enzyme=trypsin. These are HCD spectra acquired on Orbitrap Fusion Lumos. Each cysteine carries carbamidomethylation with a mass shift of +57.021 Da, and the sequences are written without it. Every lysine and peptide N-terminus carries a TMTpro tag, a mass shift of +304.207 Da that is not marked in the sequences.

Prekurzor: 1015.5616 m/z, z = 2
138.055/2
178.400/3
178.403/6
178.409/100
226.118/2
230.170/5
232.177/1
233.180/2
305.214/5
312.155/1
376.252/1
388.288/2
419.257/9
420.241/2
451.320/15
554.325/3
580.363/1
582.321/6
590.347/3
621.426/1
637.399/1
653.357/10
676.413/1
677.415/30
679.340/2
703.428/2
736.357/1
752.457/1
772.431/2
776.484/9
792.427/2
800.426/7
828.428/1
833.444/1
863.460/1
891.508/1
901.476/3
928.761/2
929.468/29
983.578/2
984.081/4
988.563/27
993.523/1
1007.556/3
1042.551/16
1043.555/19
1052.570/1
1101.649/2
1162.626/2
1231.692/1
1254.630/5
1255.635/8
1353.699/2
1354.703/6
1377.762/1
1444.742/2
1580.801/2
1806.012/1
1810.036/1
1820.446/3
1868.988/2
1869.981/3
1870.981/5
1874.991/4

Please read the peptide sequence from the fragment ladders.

A neutral mass of 2029.109 Da follows from the precursor at m/z 1015.5616 with charge 2+.

Reading the y ions from the C-terminus, with water plus a proton (19.018) as the start:
y1 451.320: +432.302 = K(+304.21)
y2 580.363: +129.043 = E
y3 677.415: +97.052 = P
y4 776.484: +99.069 = V
y5 891.508: +115.024 = D
y6 988.563: +97.055 = P
y7 1101.649: +113.086 = L/I
y9 1377.762: +276.113 = tentatively E + F, order unknown
Step from the last y ion to MH+: 652.35 = an unassigned stretch

b ladder, read from the N-terminal end, beginning with a proton (1.007):
b1 419.257: +418.250 = N with the terminal +304.21
b2 582.321: +163.064 = Y
b3 653.357: +71.036 = A
b4 800.426: +147.069 = F
b5 929.468: +129.042 = E
b6 1042.551: +113.083 = L/I
b8 1254.630: +212.079 = tentatively D + P, order unknown
b9 1353.699: +99.069 = V
Subtracting water and the last b ion from MH+: 658.41 = an unassigned stretch

The peptide comes out as NYAFEIPDVPEK, calculated mass 2029.102 Da. Caveat: nothing in these steps tells L from I.

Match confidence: near certain
Peak identities: 305.214 intact tag, 312.155 int(PDV), 419.257 b1+, 451.320 y1+, 554.325 a2+, 580.363 y2+, 582.321 b2+, 653.357 b3+, 677.415 y3+, 772.431 a4+, 776.484 y4+, 800.426 b4+, 891.508 y5+, 901.476 a5+, 929.468 b5+, 988.563 y6+, 1042.551 b6+, 1043.555 b6+ 13C, 1101.649 y7+, 1254.630 b8+, 1255.635 b8+ 13C, 1353.699 b9+, 1377.762 y9+